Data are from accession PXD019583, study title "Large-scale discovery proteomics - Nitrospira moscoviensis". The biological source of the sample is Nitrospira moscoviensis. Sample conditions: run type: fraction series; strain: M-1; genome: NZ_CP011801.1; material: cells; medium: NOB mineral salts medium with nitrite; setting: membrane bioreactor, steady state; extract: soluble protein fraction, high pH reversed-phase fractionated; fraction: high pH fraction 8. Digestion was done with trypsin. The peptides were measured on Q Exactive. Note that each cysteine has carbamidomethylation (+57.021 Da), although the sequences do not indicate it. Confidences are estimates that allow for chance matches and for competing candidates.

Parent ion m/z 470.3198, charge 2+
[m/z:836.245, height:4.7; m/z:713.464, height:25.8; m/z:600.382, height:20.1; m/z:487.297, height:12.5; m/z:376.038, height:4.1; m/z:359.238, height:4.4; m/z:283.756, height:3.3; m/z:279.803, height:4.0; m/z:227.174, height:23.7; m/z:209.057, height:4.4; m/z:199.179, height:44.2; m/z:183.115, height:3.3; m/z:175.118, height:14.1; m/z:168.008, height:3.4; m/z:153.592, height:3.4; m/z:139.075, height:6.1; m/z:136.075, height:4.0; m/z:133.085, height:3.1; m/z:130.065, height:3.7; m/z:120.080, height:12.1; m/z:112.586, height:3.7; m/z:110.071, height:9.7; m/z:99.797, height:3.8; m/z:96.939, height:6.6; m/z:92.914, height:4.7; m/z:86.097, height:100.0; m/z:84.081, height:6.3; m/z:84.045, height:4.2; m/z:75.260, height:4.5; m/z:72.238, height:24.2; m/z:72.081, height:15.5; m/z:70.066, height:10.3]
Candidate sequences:
  LLILQALR (very high)
Formula: C44H82N12O10
Calculated monoisotopic mass: 938.6277 Da
Precursor mass error: -2.8 ppm
Explained intensity: 63%
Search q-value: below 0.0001
Protein match: Uncharacterized protein (NITMOv2_1004, A0A0K2G8Z6)
Precursor neutral mass: 938.625 Da
Order taken from the database: A6-L7
Peaks accounted for: 84.045 imm Q-NH3; 86.097 imm L/I; 175.118 y1; 199.179 a2; 227.174 b2; 359.238 y3; 487.297 y4; 600.382 y5; 713.464 y6